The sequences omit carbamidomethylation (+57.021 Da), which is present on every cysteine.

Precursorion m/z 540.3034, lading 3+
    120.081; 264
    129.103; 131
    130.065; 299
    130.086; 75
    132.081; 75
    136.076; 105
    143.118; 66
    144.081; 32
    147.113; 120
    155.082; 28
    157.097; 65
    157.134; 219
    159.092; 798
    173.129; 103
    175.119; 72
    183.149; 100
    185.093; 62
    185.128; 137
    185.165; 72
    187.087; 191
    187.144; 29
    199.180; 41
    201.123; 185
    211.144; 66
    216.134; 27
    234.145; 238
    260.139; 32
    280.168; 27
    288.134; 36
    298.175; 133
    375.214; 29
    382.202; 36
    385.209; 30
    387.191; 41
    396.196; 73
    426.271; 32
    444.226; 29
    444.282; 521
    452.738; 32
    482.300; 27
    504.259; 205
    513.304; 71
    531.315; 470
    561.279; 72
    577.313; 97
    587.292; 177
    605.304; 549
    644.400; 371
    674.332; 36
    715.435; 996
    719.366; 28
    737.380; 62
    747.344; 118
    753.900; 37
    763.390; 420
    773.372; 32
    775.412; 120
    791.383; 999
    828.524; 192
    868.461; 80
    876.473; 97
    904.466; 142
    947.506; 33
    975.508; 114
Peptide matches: {"RAFETWIAISPISK": 0.99}
Chemical formula: C76H119N19O20
Calculated mass: 1617.8879 Da
Backbone bonds with an ion: 10 of 13
Neutral mass: 1617.888 Da
Order taken from the database: R1-F3, P11-I12
Peak annotations: {"immonium F": 120.081, "y1-H2O": 129.103, "y1-NH3": 130.086, "y1": 147.113, "int(SP-CO)": 157.097, "int(IA-CO)": 157.134, "immonium W": 159.092, "int(IS-CO)": 173.129, "int(PI-CO)": 183.149, "int(SP)": 185.093, "int(IA)": 185.128, "int(IS)": 201.123, "int(PI)": 211.144, "y2-H2O": 216.134, "y2": 234.145, "int(TW-CO)": 260.139, "int(ISP-H2O)": 280.168, "int(TW)": 288.134, "int(ISP)": 298.175, "b3": 375.214, "int(SPIS)": 385.209, "b6-H2O 2+": 387.191, "b6 2+": 396.196, "y4-H2O": 426.271, "b7-NH3 2+": 444.226, "y4": 444.282, "b7 2+": 452.738, "b4": 504.259, "y5-H2O": 513.304, "y5": 531.315, "a5": 577.313, "b5-H2O": 587.292, "b5": 605.304, "y6": 644.400, "y7": 715.435, "a6": 763.390, "b6-H2O": 773.372, "b6": 791.383, "y8": 828.524, "a7": 876.473, "b7": 904.466, "a8": 947.506, "b8": 975.508}

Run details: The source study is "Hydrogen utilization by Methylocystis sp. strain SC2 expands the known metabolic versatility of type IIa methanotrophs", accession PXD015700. The analysed material came from Methylocystis hydrogenophila. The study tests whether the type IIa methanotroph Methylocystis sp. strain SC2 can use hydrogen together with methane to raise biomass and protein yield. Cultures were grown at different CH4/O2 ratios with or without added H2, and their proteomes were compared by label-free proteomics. Experimental condition: strain: SC2; material: cells. Proteolysis was carried out with trypsin. Instrument of acquisition: Q Exactive.